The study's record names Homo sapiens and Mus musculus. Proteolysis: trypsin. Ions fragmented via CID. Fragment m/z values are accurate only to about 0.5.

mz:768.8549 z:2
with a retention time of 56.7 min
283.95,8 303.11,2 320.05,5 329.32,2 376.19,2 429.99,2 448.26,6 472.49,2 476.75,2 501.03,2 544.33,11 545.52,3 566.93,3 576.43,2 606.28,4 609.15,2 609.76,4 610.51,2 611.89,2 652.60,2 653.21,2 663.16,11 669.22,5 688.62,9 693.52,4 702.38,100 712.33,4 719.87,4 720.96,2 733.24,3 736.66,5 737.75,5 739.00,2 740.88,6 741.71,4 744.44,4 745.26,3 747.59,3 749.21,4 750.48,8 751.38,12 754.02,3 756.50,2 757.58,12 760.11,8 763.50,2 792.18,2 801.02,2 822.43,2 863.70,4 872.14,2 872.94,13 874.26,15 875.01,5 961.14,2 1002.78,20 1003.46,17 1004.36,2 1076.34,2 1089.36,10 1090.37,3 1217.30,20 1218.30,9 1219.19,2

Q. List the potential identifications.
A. (+229.16)-VSEEAESQQWD
Reliability: 0.99

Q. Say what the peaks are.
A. 320.05 is y2, 429.99 is y3-H2O, 448.26 is y3, 663.16 is y5, 792.18 is y6, 874.26 is b6, 1089.36 is b8, 1090.37 is b8 13C, 1217.30 is b9, 1218.30 is b9 13C

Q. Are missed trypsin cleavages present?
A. No missed cleavages.